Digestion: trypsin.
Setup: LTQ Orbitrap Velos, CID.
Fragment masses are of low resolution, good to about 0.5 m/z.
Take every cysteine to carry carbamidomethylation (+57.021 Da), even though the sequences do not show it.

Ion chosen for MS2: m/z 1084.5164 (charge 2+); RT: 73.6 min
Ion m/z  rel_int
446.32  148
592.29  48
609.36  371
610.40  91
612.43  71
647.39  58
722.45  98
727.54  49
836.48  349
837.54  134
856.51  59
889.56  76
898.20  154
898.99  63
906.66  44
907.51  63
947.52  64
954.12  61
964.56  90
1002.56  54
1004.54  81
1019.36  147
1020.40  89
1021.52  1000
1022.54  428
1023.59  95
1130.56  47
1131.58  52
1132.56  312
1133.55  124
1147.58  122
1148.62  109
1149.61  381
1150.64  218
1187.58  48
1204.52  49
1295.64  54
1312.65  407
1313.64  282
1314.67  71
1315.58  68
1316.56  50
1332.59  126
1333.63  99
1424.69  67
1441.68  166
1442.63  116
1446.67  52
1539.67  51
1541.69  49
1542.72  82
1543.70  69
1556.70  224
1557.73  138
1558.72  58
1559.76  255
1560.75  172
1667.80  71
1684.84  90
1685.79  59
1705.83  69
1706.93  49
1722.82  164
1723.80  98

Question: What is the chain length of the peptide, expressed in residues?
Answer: Its length is 18 residues.

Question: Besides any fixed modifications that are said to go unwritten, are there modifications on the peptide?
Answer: No.

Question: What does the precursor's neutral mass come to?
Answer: Subtract 1.00728 from the m/z and multiply the result by 2: 2167.018 Da.

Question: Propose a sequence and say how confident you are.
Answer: LLEQQDEYQGQNIYGNQK
How sure: 99%

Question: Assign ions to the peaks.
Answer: 1021.52 is y9, 1022.54 is y9 isotope, 1312.65 is y11, 1149.61 is y10, 609.36 is y5, 836.48 is y7, 1132.56 is y10-NH3, 1313.64 is y11 isotope, 1559.76 is b13, 1556.70 is y13, 1150.64 is y10 isotope, 1560.75 is b13 isotope, 1441.68 is y12, 1722.82 is b14, 446.32 is y4, 1019.36 is b8, 1557.73 is y13 isotope, 837.54 is y7 isotope, 1332.59 is b11, 1133.55 is y10-NH3 isotope, 1147.58 is b9, 1442.63 is y12 isotope, 1148.62 is b9 isotope, 1333.63 is b11 isotope, 722.45 is y6, 1723.80 is b14 isotope, 610.40 is y5 isotope, 1684.84 is y14, 964.56 is y8, 1020.40 is b8 isotope, 1542.72 is b13-NH3, 1004.54 is y9-NH3, 612.43 is b5, 1667.80 is y14-NH3, 1543.70 is b13-NH3 isotope, 1705.83 is b14-NH3, 1424.69 is y12-NH3, 947.52 is y8-NH3, 1685.79 is y14 isotope, 856.51 is b7, 1002.56 is b8-NH3, 1295.64 is y11-NH3, 1446.67 is b12, 1131.58 is y10-H2O, 1539.67 is y13-NH3, 1541.69 is b13-H2O, 1204.52 is b10, 1706.93 is b14-NH3 isotope, 727.54 is b6, 592.29 is y5-NH3, 1187.58 is b10-NH3, 1130.56 is b9-NH3

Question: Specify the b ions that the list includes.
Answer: b5, b6, b7, b8, b9, b10, b11, b12, b13 and b14.

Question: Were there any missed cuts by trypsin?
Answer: It has none.

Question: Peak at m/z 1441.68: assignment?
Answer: What appears at m/z 1441.68 is y12, namely the last 12 residues (EYQGQNIYGNQK), charge 1+.

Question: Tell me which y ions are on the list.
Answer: y4, y5, y6, y7, y8, y9, y10, y11, y12, y13 and y14.